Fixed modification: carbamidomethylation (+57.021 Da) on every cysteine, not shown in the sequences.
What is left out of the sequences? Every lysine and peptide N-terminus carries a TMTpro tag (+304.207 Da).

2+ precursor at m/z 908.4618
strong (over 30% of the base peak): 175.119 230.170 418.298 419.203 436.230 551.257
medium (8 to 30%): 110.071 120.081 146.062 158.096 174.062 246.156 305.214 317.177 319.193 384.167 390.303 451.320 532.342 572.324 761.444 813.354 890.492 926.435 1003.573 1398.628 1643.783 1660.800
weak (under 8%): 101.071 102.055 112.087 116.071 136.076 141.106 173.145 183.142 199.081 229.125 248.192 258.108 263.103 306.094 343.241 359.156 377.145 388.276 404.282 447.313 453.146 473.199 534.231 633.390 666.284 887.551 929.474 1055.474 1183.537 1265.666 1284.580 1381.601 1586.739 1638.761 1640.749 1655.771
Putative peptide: LNTQEIFDDW(kyn)AR
How sure: highly likely, 90%
Formula: C74[13C]7H123N19[15N]2O26; Calculated mass: 1814.9124 Da; Mass error: -1.8 ppm; Explained intensity: 68%; Protein match: Cytoplasmic dynein 1 heavy chain 1 (DYNC1H1, Q14204); Residues: 693-704; Protein's organism: Homo sapiens; Residues whose order the peaks leave open: none
Peak annotations: 101.071: Imm-Q, 102.055: Imm-E, 112.087: Imm-R-NH3, 120.081: Imm-F, 175.119: y1, 246.156: y2, 258.108: int. QE, 263.103: int. FD, 305.214: whole tag, 359.156: int. TQE, 377.145: int. DW(kyn)A, 390.303: a1, 418.298: b1, 419.203: y3-NH3, 436.230: y3, 473.199: int. NTQE, 532.342: b2, 534.231: y4-NH3, 551.257: y4, 633.390: b3, 666.284: y5, 761.444: b4, 813.354: y6, 890.492: b5, 926.435: y7, 1003.573: b6, 1055.474: y8, 1183.537: y9, 1265.666: b8, 1284.580: y10, 1381.601: y11-NH3, 1398.628: y11

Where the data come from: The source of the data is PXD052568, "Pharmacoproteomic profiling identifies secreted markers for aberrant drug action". Organism(s): Homo sapiens. Conditions of this sample: strain: HepaRG. Digest: trypsin.